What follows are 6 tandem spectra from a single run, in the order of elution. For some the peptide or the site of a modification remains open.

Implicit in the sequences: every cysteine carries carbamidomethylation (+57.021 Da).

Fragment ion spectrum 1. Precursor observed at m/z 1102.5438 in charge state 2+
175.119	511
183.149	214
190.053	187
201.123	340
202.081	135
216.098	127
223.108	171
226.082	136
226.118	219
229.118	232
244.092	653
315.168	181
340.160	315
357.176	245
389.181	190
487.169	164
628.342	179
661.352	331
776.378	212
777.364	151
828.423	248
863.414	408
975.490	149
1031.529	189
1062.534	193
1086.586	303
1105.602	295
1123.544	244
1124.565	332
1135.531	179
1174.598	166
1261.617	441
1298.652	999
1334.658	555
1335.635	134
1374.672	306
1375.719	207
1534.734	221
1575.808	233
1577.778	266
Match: unassigned

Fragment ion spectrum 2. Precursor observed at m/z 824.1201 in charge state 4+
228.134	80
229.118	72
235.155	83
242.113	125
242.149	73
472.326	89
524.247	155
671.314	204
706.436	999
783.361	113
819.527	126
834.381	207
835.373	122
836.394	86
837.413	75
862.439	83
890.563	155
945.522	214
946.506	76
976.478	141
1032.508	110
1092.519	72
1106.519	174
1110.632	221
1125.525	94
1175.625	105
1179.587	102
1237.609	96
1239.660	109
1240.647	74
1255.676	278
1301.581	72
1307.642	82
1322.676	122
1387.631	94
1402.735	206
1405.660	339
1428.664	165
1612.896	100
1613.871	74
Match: TWHCVVGSNYGSNISHVDEGFIYFYADR
Estimated probability: 60%
Interpreted peaks:
mz,ion
524.247,y4
671.314,y5
783.361,b6
834.381,y6

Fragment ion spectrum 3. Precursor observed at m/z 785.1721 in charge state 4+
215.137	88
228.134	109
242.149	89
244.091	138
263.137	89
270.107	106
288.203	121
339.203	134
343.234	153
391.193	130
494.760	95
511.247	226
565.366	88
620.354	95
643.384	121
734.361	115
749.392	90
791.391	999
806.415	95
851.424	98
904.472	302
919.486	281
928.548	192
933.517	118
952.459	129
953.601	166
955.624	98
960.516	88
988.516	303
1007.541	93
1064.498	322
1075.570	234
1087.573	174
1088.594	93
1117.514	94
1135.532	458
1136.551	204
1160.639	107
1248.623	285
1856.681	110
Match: QQRLVEFSGNLATGVRSVAASGTNVTAYLK
Estimated probability: 45%
Interpreted peaks:
mz,ion
339.203,y6-NH3 2+
494.760,b8 2+
933.517,y19 2+
960.516,a8
988.516,b8
1007.541,b19 2+
1075.570,y22 2+
1248.623,y25-NH3 2+

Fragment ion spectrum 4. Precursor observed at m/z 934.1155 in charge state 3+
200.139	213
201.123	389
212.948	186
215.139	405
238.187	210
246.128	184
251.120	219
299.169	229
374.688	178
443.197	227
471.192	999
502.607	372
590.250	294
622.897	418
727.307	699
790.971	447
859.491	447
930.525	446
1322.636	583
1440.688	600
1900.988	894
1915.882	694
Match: unassigned

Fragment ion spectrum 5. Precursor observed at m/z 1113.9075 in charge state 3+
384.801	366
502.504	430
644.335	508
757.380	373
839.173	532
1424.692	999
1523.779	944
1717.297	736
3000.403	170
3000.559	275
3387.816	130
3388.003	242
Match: unassigned

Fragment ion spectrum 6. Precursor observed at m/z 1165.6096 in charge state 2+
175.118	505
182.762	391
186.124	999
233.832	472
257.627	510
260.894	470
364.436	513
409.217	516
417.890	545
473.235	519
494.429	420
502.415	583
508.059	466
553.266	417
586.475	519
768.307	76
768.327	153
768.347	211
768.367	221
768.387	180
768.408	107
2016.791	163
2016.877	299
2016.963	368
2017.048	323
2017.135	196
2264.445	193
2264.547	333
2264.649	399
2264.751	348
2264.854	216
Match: no confident match

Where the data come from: This one is from Schistosoma mansoni. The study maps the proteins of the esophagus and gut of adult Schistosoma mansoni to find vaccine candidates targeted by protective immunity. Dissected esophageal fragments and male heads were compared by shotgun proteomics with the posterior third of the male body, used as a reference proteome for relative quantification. Recorded for this sample: material: male posterior third (back end); time: adult, 45 days after mouse infection; sex: male. For digestion, trypsin was used.